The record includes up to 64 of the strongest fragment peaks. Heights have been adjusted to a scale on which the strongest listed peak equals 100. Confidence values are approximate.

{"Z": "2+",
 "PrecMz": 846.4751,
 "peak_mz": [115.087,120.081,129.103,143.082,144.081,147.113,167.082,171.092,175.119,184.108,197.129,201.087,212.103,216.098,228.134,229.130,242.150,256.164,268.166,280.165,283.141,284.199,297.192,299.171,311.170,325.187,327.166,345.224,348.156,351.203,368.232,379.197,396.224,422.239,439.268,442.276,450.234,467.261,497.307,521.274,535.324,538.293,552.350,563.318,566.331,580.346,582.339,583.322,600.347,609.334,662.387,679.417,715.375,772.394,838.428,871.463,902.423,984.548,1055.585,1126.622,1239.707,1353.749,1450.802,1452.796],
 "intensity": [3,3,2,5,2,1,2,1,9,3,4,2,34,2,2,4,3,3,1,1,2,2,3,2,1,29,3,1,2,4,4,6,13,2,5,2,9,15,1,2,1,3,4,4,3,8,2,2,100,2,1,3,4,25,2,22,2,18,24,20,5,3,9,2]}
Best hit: AAVPNLAALVGDPSAAVR
Assignment confidence: almost certain, 99%
Molecular formula: C74H126N22O23; Error: -0.6 ppm; Intensity explained: 81%; Bond coverage: 13 of 17; Stretches of unproven order: P13-A15, A16-V17
Interpreted peaks:
600.35  y6
212.10  internal-PN
325.19  internal-PNL
772.39  y8
1055.59  y11
871.46  y9
1126.62  y12
984.55  y10
467.26  internal-PNLAA
396.22  internal-PNLA
175.12  y1
1450.80  y15
580.35  internal-PNLAAL
1239.71  y13
143.08  b2
197.13  internal-VP
715.38  y7
566.33  b6
256.16  internal-LAA
327.17  internal-PSAA
184.11  internal-PN-CO
242.15  b3
1353.75  y14
115.09  a2
583.32  y6-NH3
284.20  internal-ALV
299.17  internal-NLA
582.34  y6-H2O
228.13  internal-NL
311.17  internal-VPN
345.22  y3
268.17  internal-AVP

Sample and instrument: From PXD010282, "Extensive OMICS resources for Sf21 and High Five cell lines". Species in the dataset: Spodoptera frugiperda and Trichoplusia ni. Experimental condition: strain: Sf21; material: cells; extract: tryptic peptides, high pH reversed-phase prefractionated; method: MaxQuant Andromeda peak list, HCD FTMS. Proteolysis: trypsin. Note that fragments of known charge are reported as if singly charged.